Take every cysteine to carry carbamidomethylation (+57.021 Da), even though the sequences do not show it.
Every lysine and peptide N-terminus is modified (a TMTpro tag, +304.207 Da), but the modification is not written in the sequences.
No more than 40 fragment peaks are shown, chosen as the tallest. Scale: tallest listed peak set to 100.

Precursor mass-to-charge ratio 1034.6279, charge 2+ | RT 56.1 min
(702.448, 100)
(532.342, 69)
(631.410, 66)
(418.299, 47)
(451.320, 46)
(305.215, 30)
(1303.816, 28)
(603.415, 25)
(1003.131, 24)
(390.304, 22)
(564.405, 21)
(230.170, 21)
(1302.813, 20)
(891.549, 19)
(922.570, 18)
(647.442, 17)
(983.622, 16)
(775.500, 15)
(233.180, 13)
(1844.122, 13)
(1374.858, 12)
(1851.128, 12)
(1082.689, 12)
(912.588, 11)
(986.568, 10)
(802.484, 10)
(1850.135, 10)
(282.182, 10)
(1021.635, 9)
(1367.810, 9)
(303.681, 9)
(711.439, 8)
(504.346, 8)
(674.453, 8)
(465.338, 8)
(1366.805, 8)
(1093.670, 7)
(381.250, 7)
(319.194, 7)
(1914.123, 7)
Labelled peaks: 282.182 (int APL), 305.215 (cleaved tag), 381.250 (int VAPL), 390.304 (a1), 418.299 (b1), 451.320 (y1), 504.346 (a2), 532.342 (b2), 564.405 (y2), 603.415 (a3), 631.410 (b3), 647.442 (y3-64), 674.453 (a4), 702.448 (b4), 711.439 (y3), 775.500 (y4-64), 912.588 (b6), 922.570 (y5-64), 983.622 (b7), 986.568 (y5), 1021.635 (y6-64), 1082.689 (b8), 1302.813 (y9-64), 1303.816 (y9-64+i), 1366.805 (y9), 1367.810 (y9+i)
Proposed sequence: LNVAPLAVFQM(ox)LK (confidence 99%)
Mods: oxidation on M11
Formula: C84[13C]14H164N18[15N]4O23S
Precursor mass error: +0.0 ppm
Matched intensity: 79%
Observed mass: 2067.241 Da

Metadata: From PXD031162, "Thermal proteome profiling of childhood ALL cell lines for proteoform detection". Origin (species): Homo sapiens. Conditions of this sample: material: cells; health: childhood B cell precursor acute lymphoblastic leukemia; extract: soluble protein after heat treatment; fraction: 56. Proteins were proteolysed with trypsin. Acquisition details: instrument Q Exactive HF, fragmentation HCD.